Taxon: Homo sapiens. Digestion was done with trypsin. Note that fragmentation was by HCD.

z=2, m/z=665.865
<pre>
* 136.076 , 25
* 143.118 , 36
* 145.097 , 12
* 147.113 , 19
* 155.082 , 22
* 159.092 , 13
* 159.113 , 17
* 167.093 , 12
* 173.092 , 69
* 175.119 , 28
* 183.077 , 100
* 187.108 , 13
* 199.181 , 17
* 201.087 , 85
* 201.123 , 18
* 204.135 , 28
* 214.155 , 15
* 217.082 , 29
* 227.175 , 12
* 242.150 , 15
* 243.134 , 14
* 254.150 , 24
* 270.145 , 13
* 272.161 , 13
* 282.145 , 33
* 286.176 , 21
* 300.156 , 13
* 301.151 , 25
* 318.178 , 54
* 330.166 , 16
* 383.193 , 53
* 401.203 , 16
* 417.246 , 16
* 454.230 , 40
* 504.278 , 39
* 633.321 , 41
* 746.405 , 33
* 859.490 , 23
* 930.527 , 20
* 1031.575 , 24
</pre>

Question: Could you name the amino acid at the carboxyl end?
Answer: Lysine, symbol K.

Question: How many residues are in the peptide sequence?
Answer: Length: 13 residues.

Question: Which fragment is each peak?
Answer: y1 147.113; a2 173.092; b2-H2O 183.077; y2-NH3 187.108; LI-CO internal 199.181; b2 201.087; VT internal 201.123; y2 204.135; ES internal 217.082; LI internal 227.175; IE internal 243.134; a3 272.161; b3-H2O 282.145; TAL internal 286.176; b3 300.156; y3-NH3 301.151; y3 318.178; IES internal 330.166; b4-H2O 383.193; b4 401.203; y4 417.246; b5-H2O 454.230; y5 504.278; y6 633.321; y7 746.405; y8 859.490; y9 930.527; y10 1031.575

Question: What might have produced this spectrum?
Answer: {"[Acetyl]-ASVTALIESVNGK": "99%"}

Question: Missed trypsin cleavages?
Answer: No missed sites.

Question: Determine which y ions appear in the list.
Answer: y1, y2, y3, y4, y5, y6, y7, y8, y9 and y10.